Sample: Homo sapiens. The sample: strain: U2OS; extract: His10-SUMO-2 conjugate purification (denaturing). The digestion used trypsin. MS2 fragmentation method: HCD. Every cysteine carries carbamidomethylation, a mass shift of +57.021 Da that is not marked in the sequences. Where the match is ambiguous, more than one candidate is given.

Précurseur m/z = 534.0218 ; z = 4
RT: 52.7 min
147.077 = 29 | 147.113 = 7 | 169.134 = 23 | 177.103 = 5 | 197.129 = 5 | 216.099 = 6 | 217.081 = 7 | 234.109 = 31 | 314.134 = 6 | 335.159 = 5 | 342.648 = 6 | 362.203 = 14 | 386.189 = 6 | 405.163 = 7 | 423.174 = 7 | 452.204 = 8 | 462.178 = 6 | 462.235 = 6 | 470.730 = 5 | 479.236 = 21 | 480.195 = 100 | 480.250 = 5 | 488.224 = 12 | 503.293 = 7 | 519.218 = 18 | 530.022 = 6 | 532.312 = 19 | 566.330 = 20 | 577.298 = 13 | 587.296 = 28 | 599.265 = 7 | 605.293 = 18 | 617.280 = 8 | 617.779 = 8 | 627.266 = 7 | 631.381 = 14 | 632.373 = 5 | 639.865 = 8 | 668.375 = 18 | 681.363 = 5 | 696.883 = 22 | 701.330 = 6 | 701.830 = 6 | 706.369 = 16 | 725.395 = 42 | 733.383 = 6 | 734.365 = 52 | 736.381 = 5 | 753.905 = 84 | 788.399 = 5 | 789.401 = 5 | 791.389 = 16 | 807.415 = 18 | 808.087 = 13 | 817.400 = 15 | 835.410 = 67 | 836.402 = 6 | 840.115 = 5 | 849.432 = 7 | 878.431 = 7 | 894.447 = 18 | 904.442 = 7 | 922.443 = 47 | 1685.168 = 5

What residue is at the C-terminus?
K, lysine.

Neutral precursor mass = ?
It comes to 2132.058 Da, via (m/z − 1.00728) × 4.

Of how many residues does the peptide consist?
25 amino acid residues.

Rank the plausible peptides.
HGGGGGGFGGGGFGSRSLVGLGGTK (confident, 99%)

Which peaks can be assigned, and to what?
147.11 → y1
216.10 → internal GGT
314.13 → b8^2
342.65 → b9^2
362.20 → y4
405.16 → b6-H2O
423.17 → b6
452.20 → a7
462.18 → b7-H2O
480.20 → b7
532.31 → y6
566.33 → y12^2
599.27 → a8
627.27 → b8
631.38 → y7
639.87 → y13^2
668.38 → y14^2
696.88 → y15^2
725.40 → y16^2
753.91 → y17^2

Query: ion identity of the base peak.
Ion: b7. m/z: 480.195. Corresponds to the first 7 residues (HGGGGGG), charge 1+.